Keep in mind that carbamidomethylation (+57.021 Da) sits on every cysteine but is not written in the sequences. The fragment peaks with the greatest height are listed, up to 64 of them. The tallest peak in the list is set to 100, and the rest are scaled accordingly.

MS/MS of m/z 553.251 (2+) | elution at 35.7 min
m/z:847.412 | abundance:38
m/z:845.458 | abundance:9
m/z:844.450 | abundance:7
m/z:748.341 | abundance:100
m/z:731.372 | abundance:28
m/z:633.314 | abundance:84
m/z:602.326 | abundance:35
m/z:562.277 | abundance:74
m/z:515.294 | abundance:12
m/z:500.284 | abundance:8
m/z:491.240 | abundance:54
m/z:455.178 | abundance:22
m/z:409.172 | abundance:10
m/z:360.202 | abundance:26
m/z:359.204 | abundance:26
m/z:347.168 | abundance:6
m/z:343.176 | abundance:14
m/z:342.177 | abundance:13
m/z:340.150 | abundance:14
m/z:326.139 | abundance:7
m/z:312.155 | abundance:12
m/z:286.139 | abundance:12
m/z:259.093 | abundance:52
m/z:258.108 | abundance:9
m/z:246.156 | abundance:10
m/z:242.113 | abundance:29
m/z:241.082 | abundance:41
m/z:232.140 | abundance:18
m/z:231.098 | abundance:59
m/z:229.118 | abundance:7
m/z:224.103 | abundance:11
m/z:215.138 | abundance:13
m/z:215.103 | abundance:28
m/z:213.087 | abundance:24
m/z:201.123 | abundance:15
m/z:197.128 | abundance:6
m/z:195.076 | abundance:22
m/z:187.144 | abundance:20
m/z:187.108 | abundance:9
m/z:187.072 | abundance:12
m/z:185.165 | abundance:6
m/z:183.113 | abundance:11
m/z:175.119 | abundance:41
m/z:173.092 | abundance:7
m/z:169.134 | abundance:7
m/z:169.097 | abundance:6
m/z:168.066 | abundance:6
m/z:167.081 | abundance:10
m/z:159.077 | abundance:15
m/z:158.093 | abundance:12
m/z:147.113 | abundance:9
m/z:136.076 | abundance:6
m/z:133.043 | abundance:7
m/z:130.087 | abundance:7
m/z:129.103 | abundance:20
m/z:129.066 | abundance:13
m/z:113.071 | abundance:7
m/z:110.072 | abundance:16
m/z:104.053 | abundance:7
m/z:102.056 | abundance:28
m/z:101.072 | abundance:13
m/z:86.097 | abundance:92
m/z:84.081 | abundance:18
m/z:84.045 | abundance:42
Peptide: EEVDAAMNAR [confident]
Modifications: none
Molecular formula: C43H72N14O18S
Share of listed intensity explained: 59%
Bond coverage: 8 of 9
Observed mass: 1104.487 Da
Residues whose order the peaks leave open: none
Ions assigned: y1 = 175.119, y2 = 246.156, y3 = 360.202, y4 = 491.240, y5 = 562.277, y6 = 633.314, y7 = 748.341, y8 = 847.412, b2 = 259.093, y1-NH3 = 158.093, y3-NH3 = 343.176, b2-H2O = 241.082, b3-H2O = 340.150, b4-H2O = 455.178, a1 = 102.056, a2 = 231.098, int(DA-CO) = 159.077, int(DA) = 187.072, int(VD-CO) = 187.108, int(EV-CO) = 201.123, int(VD) = 215.103, int(EV) = 229.118, int(DAA) = 258.108, int(VDA) = 286.139, immonium E-H2O = 84.045, immonium M = 104.053

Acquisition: Taxonomy: Homo sapiens. The sample: material: colon mucosa biopsy (sigmoid); clinical group: ulcerative colitis (non-inflamed tissue); method: nanoLC C18, Q Exactive Plus, positive DDA, label-free. The technique used to fragment the peptides was HCD.